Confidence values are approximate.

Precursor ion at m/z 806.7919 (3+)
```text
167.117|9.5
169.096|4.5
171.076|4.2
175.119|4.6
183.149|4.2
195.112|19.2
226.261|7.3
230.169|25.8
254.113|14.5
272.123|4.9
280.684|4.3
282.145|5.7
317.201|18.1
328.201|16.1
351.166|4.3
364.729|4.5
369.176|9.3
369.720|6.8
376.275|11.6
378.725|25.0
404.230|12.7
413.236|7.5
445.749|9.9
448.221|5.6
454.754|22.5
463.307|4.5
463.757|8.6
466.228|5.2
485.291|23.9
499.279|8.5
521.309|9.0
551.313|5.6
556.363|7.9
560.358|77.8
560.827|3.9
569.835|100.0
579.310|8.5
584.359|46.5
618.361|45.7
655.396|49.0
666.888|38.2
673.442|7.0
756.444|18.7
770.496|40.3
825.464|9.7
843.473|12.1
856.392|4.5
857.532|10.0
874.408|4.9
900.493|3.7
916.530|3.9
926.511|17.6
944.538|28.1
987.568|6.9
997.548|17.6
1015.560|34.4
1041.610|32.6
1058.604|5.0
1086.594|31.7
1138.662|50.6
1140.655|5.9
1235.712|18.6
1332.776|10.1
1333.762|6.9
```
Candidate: (tmt)-SPAVATSTAAPPPPSSPLPSK(tmt)
Certainty: near certain, 99%
Other contenders: n/a
Modifications: a TMT 6/10/11-plex tag on the N-terminus and a TMT 6/10/11-plex tag on K21 | Elemental formula: C103[13C]8H182N24[15N]2O33 | Mass error: -1.4 ppm | Share of listed intensity explained: 80% | Source protein: Ubiquitin-associated protein 2-like (UBAP2L, Q14157) | Residues: 439-459 | Protein's organism: Homo sapiens | Observed mass: 2417.354 Da
Marked peaks:
167.117 → internal PP-CO
169.096 → internal PA
195.112 → internal PP
230.169 → tag ion
254.113 → internal PSS-H2O
272.123 → internal PSS
280.684 → y3++
282.145 → internal PPS
317.201 → b1
369.176 → internal PPSS
376.275 → y1
463.307 → y2
466.228 → internal PPPSS
485.291 → b3
521.309 → y8++
556.363 → a4
560.358 → y3
560.827 → y9-H2O++
569.835 → y9++
579.310 → internal PPSSPL
584.359 → b4
618.361 → y10++
655.396 → b5
666.888 → y11++
673.442 → y4
756.444 → b6
770.496 → y5
825.464 → b7-H2O
843.473 → b7
857.532 → y6
926.511 → b8-H2O
987.568 → a9
997.548 → b9-H2O
1015.560 → b9
1041.610 → y8
1058.604 → a10
1086.594 → b10
1138.662 → y9
1235.712 → y10
1332.776 → y11

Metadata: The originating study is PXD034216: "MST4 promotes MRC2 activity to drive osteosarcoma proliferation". The sample was prepared from Homo sapiens. Proteolysis: trypsin. For these measurements the instrument was Orbitrap Fusion and fragmentation was done by HCD.